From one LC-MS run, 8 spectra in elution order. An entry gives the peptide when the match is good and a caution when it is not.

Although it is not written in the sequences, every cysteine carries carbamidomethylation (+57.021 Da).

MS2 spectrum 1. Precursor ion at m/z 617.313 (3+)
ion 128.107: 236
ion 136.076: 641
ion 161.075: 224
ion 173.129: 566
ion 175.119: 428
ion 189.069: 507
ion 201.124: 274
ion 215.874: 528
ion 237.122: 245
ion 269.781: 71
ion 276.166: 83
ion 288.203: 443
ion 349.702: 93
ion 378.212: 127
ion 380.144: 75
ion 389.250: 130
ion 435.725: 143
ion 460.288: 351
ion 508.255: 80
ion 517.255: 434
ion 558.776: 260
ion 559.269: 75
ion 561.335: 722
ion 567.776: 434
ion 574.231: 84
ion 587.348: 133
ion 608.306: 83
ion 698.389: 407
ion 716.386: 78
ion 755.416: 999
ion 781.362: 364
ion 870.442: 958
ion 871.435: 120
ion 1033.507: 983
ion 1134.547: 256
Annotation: -
Likeliest peptide: not identified

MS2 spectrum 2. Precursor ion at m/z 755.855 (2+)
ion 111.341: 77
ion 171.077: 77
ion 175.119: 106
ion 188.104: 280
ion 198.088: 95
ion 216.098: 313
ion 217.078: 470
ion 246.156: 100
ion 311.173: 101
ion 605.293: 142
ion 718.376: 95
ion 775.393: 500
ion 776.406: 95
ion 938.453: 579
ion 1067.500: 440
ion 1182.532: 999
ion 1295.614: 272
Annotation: -
Likeliest peptide: unknown

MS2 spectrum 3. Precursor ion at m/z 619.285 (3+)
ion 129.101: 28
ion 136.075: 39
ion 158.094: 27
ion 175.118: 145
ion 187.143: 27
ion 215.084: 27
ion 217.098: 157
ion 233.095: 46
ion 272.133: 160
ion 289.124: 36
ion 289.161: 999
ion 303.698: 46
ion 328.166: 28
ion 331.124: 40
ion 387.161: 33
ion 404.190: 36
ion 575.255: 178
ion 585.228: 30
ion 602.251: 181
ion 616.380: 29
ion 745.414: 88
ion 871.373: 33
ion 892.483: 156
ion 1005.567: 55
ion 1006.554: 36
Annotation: -
Likeliest peptide: no peptide assigned

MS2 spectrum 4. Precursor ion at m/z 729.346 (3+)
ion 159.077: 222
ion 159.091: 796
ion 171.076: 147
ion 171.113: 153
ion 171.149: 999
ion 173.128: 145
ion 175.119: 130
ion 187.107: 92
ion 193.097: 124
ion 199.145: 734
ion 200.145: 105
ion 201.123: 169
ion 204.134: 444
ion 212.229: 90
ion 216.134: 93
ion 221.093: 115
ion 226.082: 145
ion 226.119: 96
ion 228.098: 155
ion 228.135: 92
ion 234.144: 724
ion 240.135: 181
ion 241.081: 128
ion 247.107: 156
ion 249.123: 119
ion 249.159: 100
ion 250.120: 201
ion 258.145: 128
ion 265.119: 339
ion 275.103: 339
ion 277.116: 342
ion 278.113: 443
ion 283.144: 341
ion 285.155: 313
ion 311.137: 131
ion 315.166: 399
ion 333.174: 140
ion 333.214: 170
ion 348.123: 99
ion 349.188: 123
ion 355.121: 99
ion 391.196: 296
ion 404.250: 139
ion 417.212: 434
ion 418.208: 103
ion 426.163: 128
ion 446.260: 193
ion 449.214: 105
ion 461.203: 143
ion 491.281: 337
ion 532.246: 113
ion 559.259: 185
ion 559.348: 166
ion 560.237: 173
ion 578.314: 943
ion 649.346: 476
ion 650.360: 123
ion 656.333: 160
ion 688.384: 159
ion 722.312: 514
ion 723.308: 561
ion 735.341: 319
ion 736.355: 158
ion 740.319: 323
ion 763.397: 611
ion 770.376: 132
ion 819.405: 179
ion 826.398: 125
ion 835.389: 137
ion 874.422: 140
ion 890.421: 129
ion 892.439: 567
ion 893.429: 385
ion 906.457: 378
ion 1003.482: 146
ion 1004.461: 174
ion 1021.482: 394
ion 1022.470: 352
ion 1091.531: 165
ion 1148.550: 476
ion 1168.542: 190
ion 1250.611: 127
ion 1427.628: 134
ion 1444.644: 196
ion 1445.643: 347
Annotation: -
Likeliest peptide: unassigned

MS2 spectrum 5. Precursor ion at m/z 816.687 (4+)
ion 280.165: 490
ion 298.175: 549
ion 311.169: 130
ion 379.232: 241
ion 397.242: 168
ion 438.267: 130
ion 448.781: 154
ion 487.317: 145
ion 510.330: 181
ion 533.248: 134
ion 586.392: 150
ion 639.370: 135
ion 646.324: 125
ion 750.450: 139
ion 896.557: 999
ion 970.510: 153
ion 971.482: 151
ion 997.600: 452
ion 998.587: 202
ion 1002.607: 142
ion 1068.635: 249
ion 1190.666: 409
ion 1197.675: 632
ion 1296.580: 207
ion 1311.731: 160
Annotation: -
Likeliest peptide: no reliable match

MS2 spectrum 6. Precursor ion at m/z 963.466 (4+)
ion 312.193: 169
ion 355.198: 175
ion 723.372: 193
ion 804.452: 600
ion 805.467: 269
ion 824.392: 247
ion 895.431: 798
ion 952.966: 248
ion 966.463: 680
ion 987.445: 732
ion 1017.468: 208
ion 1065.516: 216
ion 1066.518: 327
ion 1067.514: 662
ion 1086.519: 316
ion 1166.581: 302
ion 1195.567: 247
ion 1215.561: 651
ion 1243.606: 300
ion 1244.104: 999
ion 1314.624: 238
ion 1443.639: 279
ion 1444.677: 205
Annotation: -
Likeliest peptide: none found

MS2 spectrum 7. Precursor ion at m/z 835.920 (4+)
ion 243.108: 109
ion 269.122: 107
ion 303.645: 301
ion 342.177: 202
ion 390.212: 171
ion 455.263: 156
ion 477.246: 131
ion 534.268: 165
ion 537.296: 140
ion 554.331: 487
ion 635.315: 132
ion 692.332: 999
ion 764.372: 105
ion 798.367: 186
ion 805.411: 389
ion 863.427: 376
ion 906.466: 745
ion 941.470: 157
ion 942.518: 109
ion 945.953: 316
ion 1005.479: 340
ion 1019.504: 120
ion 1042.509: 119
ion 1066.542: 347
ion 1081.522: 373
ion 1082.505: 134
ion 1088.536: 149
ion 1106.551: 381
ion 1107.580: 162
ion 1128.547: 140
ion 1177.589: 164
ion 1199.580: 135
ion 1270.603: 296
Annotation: -
Likeliest peptide: no confident match

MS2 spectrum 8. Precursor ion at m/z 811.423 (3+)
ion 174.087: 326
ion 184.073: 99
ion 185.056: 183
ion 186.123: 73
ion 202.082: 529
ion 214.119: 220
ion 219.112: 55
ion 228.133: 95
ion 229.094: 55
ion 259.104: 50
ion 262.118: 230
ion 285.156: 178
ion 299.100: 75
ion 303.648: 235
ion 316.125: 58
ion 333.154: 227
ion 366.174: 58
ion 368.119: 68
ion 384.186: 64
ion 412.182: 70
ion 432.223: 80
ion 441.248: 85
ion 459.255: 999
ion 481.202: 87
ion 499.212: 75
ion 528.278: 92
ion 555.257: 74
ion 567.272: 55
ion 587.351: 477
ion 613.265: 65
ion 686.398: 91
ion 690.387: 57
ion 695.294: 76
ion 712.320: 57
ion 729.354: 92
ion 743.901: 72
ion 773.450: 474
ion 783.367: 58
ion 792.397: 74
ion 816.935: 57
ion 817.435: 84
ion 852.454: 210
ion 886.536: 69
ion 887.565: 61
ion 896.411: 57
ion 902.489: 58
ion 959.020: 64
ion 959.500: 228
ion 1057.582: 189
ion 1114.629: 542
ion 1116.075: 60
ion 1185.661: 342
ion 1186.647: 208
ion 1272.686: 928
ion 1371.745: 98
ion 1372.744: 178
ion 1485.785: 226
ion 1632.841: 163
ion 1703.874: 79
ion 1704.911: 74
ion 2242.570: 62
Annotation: -
Likeliest peptide: no reliable match

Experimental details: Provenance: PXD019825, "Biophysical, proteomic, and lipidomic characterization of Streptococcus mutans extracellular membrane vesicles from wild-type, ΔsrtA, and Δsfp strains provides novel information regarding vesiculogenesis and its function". Derived from Streptococcus mutans serotype C. The digestion used trypsin. These spectra were measured on Q Exactive HF.